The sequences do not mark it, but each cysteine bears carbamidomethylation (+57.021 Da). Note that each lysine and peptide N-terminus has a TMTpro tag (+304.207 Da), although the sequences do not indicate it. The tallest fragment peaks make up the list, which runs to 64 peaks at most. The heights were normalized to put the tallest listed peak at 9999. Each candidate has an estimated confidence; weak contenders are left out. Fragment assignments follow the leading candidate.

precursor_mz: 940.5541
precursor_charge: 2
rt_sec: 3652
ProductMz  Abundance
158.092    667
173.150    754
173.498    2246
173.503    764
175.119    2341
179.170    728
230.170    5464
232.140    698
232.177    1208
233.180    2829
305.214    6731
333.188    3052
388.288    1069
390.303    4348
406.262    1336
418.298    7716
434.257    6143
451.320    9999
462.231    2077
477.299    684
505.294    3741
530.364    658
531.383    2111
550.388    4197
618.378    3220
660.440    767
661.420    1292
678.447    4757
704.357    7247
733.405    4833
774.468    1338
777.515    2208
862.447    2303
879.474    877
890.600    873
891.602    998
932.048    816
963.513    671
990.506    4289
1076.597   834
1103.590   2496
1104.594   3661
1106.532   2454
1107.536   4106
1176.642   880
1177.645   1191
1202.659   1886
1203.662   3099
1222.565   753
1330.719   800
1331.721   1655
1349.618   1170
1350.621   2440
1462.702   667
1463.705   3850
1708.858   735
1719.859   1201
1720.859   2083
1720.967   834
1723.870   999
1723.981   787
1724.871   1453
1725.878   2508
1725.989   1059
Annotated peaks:
m/z 305.214: whole tag
m/z 406.262: a1
m/z 434.257: b1
m/z 451.320: y1
m/z 477.299: a2
m/z 505.294: b2
m/z 550.388: y2
m/z 618.378: b3
m/z 660.440: y3-H2O
m/z 661.420: y3-NH3
m/z 678.447: y3
m/z 733.405: b4
m/z 777.515: y4
m/z 862.447: b5
m/z 890.600: y5
m/z 932.048: prec-NH3++
m/z 990.506: b6
m/z 1103.590: b7
m/z 1202.659: b8
m/z 1330.719: b9
Peptide: EALDEQLVQVK (0.99)
Modifications: only the fixed ones
Calculated mass: 1879.0912 Da
Error: +1.3 ppm
Intensity explained: 42%
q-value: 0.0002
Source protein: Janus kinase and microtubule-interacting protein 1 (Jakmip1, Q3SWS9)
Residues: 241-251
Residues the ladder does not order: none
Probably co-isolated: ILGADTSVDLEETGR (2+), giving y1 175.119, y2 232.140, y3 333.188, y4 462.231, b2 531.383, y6 704.357, b5 774.468, y10 1106.532, b9 1176.642, y13 1349.618, y14 1462.702

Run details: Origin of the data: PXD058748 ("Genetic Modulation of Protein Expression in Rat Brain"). Taxon: Rattus norvegicus. Conditions of this sample: material: whole brain. Enzyme used for proteolysis: trypsin. The mass spectrometer used was Orbitrap Fusion, with HCD as the fragmentation method.